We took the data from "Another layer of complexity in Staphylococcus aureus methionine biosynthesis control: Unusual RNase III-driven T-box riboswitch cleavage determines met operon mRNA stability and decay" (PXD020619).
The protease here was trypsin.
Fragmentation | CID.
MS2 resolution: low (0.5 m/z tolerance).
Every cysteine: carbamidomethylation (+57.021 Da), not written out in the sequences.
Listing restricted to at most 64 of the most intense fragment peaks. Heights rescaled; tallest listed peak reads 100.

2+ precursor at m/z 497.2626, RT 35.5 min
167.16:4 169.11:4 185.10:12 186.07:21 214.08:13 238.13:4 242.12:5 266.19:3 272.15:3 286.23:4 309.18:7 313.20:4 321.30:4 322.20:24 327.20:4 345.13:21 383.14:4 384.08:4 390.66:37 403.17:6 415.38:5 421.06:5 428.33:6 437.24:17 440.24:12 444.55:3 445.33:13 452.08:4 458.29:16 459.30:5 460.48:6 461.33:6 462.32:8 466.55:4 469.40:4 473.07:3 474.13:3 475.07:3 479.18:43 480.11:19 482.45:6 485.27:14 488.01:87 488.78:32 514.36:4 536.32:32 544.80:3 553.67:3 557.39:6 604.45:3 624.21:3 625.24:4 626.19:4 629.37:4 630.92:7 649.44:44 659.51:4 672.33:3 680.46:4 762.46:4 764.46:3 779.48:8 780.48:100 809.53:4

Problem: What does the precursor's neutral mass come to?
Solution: 992.511 Da, found by subtracting 1.00728 from the m/z and multiplying the difference by 2.

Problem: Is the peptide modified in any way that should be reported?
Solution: Yes, modified as follows: a heavy SILAC label on R8.

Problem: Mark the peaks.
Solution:
167.16 → y1-H2O
185.10 → y1
186.07 → a2
214.08 → b2
322.20 → y2
327.20 → b3-H2O
345.13 → b3
390.66 → y6++
437.24 → y3
440.24 → b4-H2O or y7++
458.29 → b4
459.30 → b4 isotope
488.01 → prec-H2O++
536.32 → y4
557.39 → b5
649.44 → y5
672.33 → b6
762.46 → y6-H2O
780.48 → y6
809.53 → b7

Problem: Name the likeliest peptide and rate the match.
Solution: NVMLVDHR[Label:13C(6)15N(4)], probability 99%

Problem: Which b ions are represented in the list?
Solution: b2, b3, b4, b5, b6 and b7.

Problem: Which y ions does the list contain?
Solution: y1, y2, y3, y4, y5 and y6.

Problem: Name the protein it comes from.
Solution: DeoR family regulatory protein (NWMN_2213, A0A0H3KA23), residues 151 to 158.